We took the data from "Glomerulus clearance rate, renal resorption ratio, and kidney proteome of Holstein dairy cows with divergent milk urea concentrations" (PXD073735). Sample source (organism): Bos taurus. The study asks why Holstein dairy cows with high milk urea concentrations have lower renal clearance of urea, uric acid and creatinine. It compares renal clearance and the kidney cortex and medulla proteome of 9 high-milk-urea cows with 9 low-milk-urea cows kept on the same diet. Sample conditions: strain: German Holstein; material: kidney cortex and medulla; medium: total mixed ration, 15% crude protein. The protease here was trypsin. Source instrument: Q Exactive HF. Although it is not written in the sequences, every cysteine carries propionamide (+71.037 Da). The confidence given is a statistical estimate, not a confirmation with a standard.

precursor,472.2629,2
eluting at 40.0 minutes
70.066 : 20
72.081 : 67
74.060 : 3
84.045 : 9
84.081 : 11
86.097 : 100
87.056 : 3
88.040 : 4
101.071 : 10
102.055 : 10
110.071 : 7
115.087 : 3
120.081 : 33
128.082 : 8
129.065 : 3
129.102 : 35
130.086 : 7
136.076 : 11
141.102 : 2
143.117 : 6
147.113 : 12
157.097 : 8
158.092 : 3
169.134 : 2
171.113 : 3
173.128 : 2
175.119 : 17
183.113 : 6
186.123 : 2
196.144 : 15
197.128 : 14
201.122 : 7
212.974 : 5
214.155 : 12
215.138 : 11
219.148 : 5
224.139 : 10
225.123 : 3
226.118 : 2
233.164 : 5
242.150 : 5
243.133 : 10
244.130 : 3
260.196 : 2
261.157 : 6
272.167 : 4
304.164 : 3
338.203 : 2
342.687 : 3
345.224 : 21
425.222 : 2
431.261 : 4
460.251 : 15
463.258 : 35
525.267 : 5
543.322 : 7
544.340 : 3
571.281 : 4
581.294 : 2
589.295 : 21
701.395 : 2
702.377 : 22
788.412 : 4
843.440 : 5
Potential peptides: {"QLLEDGIR": "firm, 99%"}
Monoisotopic mass: 942.5134 Da
Precursor mass error: -2.3 ppm
Share of listed intensity explained: 49%
Bonds covered: 5 of 7
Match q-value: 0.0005
Protein match: WASH complex subunit 5 (WASHC5, A0A3Q1MD22)
Position in protein: 704-711
Protein's organism: Bos taurus
Neutral mass: 942.511 Da
Stretches of unproven order: Q1-L2, G6-I7
Peak identities: y1 (175.119), y3 (345.224), y4 (460.251), y5 (589.295), y6 (702.377), b2 (242.150), y1-NH3 (158.092), y5-H2O (571.281), y6-H2O++ (342.687), b2-H2O (224.139), b2-NH3 (225.123), b5-H2O (581.294), a1 (101.071), a2 (214.155), precursor-H2O++ (463.258), GI-CO internal (143.117), GI internal (171.113), LE-CO internal (215.138), LE internal (243.133), Imm-E-H2O (84.045), Imm-L/I (86.097), Imm-D (88.040), Imm-E (102.055)